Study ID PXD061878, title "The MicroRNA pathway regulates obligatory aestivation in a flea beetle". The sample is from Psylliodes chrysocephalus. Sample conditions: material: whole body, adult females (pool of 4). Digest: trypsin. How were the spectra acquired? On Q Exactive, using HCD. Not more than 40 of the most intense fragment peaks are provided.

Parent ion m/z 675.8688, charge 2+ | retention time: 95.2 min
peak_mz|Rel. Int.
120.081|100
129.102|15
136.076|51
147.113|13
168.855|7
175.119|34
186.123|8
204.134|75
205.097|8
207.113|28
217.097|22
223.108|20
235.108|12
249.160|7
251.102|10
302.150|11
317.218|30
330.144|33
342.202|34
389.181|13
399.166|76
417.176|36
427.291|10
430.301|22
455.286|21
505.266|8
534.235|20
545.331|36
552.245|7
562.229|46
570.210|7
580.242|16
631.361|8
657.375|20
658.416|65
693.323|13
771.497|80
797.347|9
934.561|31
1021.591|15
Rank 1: (pyro)-QAFSYLLDLIGK
Confidence: high, 99%
Not ruled out: n/a
Formula: C65H99N13O18; Monoisotopic mass: 1349.7231 Da; Share of listed intensity explained: 88%; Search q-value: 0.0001; From protein: Hypoxia up-regulated protein 1 (PSYICH_LOCUS4985, A0A9P0CK86); Protein's organism: Psylliodes chrysocephalus
Interpreted peaks: 120.081 (imm. F), 771.497 (y7), 399.166 (b4-H2O), 204.134 (y2), 658.416 (y6), 136.076 (imm. Y), 562.229 (b5-H2O), 417.176 (b4), 545.331 (y5), 342.202 (internal LLD), 330.144 (b3), 934.561 (y8), 317.218 (y3), 207.113 (internal FS-CO), 217.097 (internal FS-H2O), 430.301 (y4), 455.286 (internal LLDL), 223.108 (internal SY-CO), 580.242 (b5), 1021.591 (y9), 129.102 (y1-H2O), 693.323 (b6), 389.181 (a4), 147.113 (y1), 235.108 (internal FS), 302.150 (a3), 251.102 (internal SY), 186.123 (y2-H2O), 505.266 (internal YLLD), 552.245 (a5)